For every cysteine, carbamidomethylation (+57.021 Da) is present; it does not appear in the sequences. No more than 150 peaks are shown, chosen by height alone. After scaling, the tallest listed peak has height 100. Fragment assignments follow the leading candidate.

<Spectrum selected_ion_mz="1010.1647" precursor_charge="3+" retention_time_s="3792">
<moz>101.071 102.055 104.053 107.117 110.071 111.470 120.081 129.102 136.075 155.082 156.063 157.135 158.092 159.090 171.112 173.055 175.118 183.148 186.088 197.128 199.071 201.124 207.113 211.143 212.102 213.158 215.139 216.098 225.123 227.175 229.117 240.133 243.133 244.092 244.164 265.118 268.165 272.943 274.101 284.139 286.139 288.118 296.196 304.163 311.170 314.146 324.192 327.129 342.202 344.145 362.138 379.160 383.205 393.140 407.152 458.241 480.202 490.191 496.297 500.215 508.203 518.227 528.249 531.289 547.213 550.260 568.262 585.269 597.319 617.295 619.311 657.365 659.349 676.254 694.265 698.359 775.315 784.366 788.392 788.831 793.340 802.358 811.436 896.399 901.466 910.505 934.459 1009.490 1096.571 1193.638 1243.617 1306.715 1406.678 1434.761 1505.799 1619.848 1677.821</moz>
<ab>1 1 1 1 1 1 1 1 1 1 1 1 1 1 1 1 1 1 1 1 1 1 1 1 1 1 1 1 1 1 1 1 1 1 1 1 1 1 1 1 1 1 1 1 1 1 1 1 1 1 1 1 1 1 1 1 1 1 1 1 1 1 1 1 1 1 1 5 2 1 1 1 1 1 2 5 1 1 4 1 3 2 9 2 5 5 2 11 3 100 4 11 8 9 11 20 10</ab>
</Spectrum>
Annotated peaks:
y1	175.118
y2	304.163
y4	528.249
y5	585.269
y6	698.359
y7	811.436
y8	910.505
y9	1096.571
y10	1193.638
y10²⁺	597.319
y11	1306.715
y12	1434.761
y13	1505.799
y14	1619.848
b2	173.055
b3	244.092
b4	407.152
b5	508.203
b7	694.265
b8	793.340
y1-NH3	158.092
y5-H2O²⁺	284.139
b5-H2O	490.191
b6-H2O	547.213
b7-H2O	676.254
b8-H2O	775.315
a3	216.098
a4	379.160
a5	480.202
int. LG	171.112
int. IP-CO	183.148
int. NA	186.088
int. EV-CO	201.124
int. IP	211.143
int. LV	213.158
int. IL	227.175
int. EV	229.117
int. YT	265.118
int. SAD	274.101
int. GEV	286.139
int. TGE	288.118
int. NAQ	314.146
int. PWV	383.205
int. MLVN	458.241
immonium Q	101.071
immonium E	102.055
immonium M	104.053
immonium H	110.071
immonium Y	136.075
immonium W	159.090
Putative peptide: N(+0.98)GAYTGEVSADMLVNAQIPWVILGHSER
Estimated confidence: very strong
Modified residues: deamidation on N1
Monoisotopic mass: 3027.4760 Da
Mass error: -1.2 ppm
Intensity explained: 75%
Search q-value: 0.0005
Neutral mass: 3027.472 Da

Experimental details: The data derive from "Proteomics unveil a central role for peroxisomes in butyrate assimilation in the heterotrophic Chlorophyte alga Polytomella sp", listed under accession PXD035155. The material is from Polytomella sp. SAG 198.80. Experimental condition: strain: SAG 198.80; material: cells; medium: HBP medium with butyrate (1 gC/L); time: exponential growth phase. Digestion was done with trypsin. Mass spectrometer used: Q Exactive HF.